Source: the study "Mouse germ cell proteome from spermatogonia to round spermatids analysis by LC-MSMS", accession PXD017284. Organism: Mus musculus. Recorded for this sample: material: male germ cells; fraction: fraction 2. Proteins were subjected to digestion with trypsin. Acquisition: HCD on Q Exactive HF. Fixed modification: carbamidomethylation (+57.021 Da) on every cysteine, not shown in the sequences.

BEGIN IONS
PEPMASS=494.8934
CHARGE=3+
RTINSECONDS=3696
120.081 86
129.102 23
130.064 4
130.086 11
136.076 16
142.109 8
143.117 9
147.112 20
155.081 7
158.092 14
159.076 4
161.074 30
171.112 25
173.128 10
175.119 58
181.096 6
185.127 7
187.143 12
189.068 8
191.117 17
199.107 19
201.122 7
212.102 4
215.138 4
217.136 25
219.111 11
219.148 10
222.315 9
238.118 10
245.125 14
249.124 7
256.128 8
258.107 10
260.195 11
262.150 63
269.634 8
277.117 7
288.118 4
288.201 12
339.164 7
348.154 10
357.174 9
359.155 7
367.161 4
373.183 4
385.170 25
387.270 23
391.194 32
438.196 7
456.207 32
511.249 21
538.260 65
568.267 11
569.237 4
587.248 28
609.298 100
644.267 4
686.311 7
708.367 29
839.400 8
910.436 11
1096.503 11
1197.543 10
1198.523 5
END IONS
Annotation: immonium F (120.081); int(VA-CO) (143.117); y1-NH3 (158.092); int(TG) (159.076); a2 (161.074); int(VA) (171.112); y1 (175.119); int(PT-H2O) (181.096); b2 (189.068); int(AF-CO) (191.117); int(PT) (199.107); int(AF) (219.111); int(PTG-H2O) (238.118); y2-NH3 (245.125); int(FE-CO) (249.124); int(PTG) (256.128); int(GEA) (258.107); y2 (262.150); y4++ (269.634); int(FE) (277.117); int(TGE) (288.118); int(AFE) (348.154); int(TGEA) (359.155); y3-H2O (373.183); int(PTGE) (385.170); y3 (391.194); int(PTGEA) (456.207); y4 (538.260); int(PTGEAM) (587.248); y5 (609.298); b7 (644.267); y6 (708.367); y7 (839.400); y8 (910.436); y10 (1096.503); y11 (1197.543)
Rank 1: GMPTGEAMVAFESR
Reliability: near certain
Molecular formula: C62H99N17O21S2; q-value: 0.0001; Organism: Mus musculus; Order not shown by the fragments: G1-M2, G5-E6